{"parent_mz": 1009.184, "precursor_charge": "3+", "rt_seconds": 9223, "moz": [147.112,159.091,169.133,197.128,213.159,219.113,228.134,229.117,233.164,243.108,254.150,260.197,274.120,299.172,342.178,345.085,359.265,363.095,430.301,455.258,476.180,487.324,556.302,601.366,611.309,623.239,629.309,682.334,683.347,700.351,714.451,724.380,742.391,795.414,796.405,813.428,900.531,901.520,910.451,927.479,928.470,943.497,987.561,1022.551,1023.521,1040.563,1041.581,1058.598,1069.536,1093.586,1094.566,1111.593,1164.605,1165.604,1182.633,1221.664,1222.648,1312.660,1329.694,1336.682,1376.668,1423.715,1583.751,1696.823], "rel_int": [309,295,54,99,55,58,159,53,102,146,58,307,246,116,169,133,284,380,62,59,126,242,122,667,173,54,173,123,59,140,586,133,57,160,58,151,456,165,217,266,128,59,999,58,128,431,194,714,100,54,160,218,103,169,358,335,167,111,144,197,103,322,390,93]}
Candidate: LGTVEELANLAAFLC[Carbamidomethyl]SDYASWINGAVIK [very strong]
Mods: carbamidomethylation on C15; Molecular formula: C137H213N33O42S; Theoretical neutral mass: 3024.5267 Da; Protein: 2,4-dienoyl-CoA reductase [(3E)-enoyl-CoA-producing], mitochondrial (DECR1, Q16698); Protein positions: 271-298; Taxon: Homo sapiens; Precursor neutral mass: 3024.530 Da; Order not shown by the fragments: L1-E6
Explained peaks: {"y1": 147.112, "imm. W": 159.091, "internal VI": 213.159, "internal AF": 219.113, "internal NL": 228.134, "internal VE": 229.117, "internal NGA": 243.108, "b3-H2O": 254.150, "y2": 260.197, "internal LC[Carbamidomethyl]": 274.120, "internal LAN": 299.172, "internal NGAV": 342.178, "internal C[Carbamidomethyl]SD-H2O": 345.085, "y3": 359.265, "internal C[Carbamidomethyl]SD": 363.095, "y4": 430.301, "internal LC[Carbamidomethyl]SD": 476.180, "y5": 487.324, "y6": 601.366, "b6-H2O": 611.309, "b6": 629.309, "y7": 714.451, "b7-H2O": 724.380, "b7": 742.391, "b8-H2O": 795.414, "b8": 813.428, "y8": 900.531, "b9-NH3": 910.451, "b9": 927.479, "y9": 987.561, "b10-H2O": 1022.551, "b10-NH3": 1023.521, "b10": 1040.563, "y10-NH3": 1041.581, "y10": 1058.598, "b11-H2O": 1093.586, "b11-NH3": 1094.566, "b11": 1111.593, "b12-H2O": 1164.605, "b12-NH3": 1165.604, "b12": 1182.633, "y11": 1221.664, "b13-NH3": 1312.660, "b13": 1329.694, "y12": 1336.682, "y13": 1423.715, "y14": 1583.751, "y15": 1696.823}

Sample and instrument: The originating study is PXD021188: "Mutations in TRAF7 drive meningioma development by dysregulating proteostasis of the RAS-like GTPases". The sample was obtained from Homo sapiens. The study asks how loss of the E3 ubiquitin ligase TRAF7, mutated in meningioma, rewires the proteome of primary meningeal cells. These shotgun proteome runs likely compare TRAF7 knockdown (shTRAF7) with GFP control knockdown (shGFP), in triplicate. Recorded for this sample: material: primary meningeal cells; extract: tryptic digest, total proteome. Digested with trypsin. The measurements were made on Q Exactive HF.